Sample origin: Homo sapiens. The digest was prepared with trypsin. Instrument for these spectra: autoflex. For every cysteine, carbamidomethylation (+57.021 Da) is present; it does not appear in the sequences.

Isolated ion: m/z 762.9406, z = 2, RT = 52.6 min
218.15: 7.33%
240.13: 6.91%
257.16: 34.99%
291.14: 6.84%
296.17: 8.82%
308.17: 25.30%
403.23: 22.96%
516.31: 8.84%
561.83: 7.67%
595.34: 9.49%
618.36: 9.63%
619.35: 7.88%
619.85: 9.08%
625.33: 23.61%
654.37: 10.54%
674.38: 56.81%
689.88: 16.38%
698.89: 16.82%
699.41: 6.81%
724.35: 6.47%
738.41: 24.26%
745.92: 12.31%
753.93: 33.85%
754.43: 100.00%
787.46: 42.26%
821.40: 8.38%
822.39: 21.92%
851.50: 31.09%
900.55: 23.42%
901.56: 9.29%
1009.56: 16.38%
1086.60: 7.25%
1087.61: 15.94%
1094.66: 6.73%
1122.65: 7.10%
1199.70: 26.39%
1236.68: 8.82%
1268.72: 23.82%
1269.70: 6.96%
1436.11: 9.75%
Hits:
1) KQS(-h2o)LGELIGTLNAAK (confidence 90%)
Matched intensity: 77% | Organism: Homo sapiens | Measured neutral mass: 1523.867 Da | Stretches of unproven order: L4-E6, G9-T10
Fragment assignments:
ion	m/z
y2	218.15
b2	257.16
b3-H2O	308.17
y4	403.23
y5	516.31
b11^2	561.83
b6	625.33
b13^2	654.37
y7	674.38
b14^2	689.88
y14^2	698.89
b7	738.41
precursor-H2O^2	753.93
precursor-NH3^2	754.43
y8	787.46
b8	851.50
y9	900.55
b10	1009.56
b11	1122.65
y12	1199.70
b12	1236.68
y13	1268.72